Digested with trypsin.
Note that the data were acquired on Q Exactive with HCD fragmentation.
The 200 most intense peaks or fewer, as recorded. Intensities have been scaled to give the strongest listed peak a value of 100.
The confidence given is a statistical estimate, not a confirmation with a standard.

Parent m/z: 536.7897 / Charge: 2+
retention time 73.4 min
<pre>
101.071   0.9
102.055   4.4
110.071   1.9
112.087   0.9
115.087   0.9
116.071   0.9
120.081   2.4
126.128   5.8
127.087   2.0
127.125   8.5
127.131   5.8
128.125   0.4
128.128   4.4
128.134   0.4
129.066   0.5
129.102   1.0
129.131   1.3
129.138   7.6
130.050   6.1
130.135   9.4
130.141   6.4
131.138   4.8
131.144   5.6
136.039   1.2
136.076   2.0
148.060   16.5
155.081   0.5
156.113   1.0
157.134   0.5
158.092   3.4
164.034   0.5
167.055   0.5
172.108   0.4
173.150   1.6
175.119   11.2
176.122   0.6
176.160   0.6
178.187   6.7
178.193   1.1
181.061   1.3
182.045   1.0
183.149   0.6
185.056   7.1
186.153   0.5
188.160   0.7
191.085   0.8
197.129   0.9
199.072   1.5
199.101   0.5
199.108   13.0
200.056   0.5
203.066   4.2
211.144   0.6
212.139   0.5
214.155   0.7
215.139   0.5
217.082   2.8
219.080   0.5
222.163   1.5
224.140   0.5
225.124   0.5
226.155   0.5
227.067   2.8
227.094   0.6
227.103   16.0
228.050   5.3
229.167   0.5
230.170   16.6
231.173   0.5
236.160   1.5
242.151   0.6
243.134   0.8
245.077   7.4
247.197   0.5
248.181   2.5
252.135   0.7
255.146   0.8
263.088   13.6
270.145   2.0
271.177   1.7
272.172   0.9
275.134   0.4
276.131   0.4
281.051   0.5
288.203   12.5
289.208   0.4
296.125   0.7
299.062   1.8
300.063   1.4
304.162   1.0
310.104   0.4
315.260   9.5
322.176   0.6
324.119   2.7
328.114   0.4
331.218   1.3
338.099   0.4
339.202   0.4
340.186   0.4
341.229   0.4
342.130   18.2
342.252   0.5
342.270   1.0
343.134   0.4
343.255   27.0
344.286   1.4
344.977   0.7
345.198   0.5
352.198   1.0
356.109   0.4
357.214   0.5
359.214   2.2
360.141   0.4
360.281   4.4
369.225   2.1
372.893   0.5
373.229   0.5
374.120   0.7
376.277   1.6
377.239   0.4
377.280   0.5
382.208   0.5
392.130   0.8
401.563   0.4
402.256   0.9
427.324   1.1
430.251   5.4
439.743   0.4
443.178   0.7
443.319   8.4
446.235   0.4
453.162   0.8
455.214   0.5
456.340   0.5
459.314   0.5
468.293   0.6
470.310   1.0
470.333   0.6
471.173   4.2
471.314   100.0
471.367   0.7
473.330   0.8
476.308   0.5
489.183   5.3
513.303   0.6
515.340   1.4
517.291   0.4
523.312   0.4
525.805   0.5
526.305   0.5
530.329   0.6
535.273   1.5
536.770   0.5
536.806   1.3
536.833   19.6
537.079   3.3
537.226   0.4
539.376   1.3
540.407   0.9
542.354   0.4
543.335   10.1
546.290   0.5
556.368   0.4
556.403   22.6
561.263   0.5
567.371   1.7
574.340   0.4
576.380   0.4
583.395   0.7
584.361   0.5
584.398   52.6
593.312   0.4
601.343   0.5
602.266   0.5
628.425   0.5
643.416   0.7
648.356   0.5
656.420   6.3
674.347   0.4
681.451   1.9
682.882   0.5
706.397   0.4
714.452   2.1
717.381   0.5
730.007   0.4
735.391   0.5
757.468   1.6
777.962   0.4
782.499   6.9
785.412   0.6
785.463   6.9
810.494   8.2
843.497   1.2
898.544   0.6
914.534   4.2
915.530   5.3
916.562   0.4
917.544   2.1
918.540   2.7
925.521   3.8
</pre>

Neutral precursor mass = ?
Taking the proton mass 1.00728 off the m/z and then multiplying by 2 gives 1071.565 Da.

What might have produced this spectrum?
[TMT6plex]-IQLPEDE (confidence 99%)

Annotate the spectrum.
y(1) 148.060, y(2) 263.088, y(3) 392.130, y(4) 489.183, y(5) 602.266, b(1) 343.255, b(2) 471.314, b(3) 584.398, b(4) 681.451, b(5) 810.494, b(6) 925.521, y(1)-H2O 130.050, y(2)-H2O 245.077, y(3)-H2O 374.120, y(4)-H2O 471.173, b(3)-NH3 567.371, a(1) 315.260, a(2) 443.319, a(3) 556.403, a(5) 782.499, internal LP-CO 183.149, internal PE-CO 199.108, internal LP 211.144, internal QL-CO 214.155, internal PE 227.103, internal QL 242.151, internal LPE-H2O 322.176, internal PED-H2O 324.119, internal QLP 339.202, internal LPE 340.186, internal PED 342.130, internal LPED 455.214, immonium Q 101.071, immonium E 102.055, whole tag 230.170, reporter ion 126.128, reporter ion 127.125, reporter ion 127.131, reporter ion 128.125, reporter ion 128.128, reporter ion 128.134, reporter ion 129.131, reporter ion 129.138, reporter ion 130.135, reporter ion 130.141, reporter ion 131.138, reporter ion 131.144, whole tag 13C 231.173, internal PED 13C 343.134